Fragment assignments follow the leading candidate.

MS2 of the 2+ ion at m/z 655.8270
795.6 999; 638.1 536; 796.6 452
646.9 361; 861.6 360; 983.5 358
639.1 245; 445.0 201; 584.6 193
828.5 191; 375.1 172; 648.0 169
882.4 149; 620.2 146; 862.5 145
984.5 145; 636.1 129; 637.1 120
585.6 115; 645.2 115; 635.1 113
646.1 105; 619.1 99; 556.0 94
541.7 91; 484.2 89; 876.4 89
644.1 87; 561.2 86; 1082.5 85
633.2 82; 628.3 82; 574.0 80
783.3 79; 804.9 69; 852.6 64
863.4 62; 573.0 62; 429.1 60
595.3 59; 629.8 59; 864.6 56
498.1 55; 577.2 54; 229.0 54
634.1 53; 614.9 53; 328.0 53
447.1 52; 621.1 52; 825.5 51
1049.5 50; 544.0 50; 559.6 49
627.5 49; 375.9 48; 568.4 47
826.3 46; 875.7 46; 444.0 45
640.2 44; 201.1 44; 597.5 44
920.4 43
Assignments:
561.2	y_5
795.6	y_7 +FS
882.4	y_8 +S
983.5	y_9 +T
1082.5	y_10 +V
541.7	y_10++
229.0	b_2 +DL
328.0	b_3 +V
429.1	b_4 +T
920.4	b_9
1049.5	b_10 +E
498.1	b_5-H2O
645.2	b_6-H2O
201.1	a_2
646.9	parent-H2O++
796.6	y_7 iso1
984.5	y_9 iso1
Candidate: DLVTSFSGLEDK
Match confidence: 0.99
PTMs: none
Molecular formula: C57H91N13O22
Mass error: -0.5 ppm
Share of listed intensity explained: 39%
Bonds covered: 7 of 11
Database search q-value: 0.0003
Measured neutral mass: 1309.639 Da
Order not fixed by the main ion series: D1-L2, F6-S7, G8-L9, D11-K12

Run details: Peptides were produced with trypsin as the protease. MS2 fragmentation method: CID. Fragment tolerance: 0.5 m/z.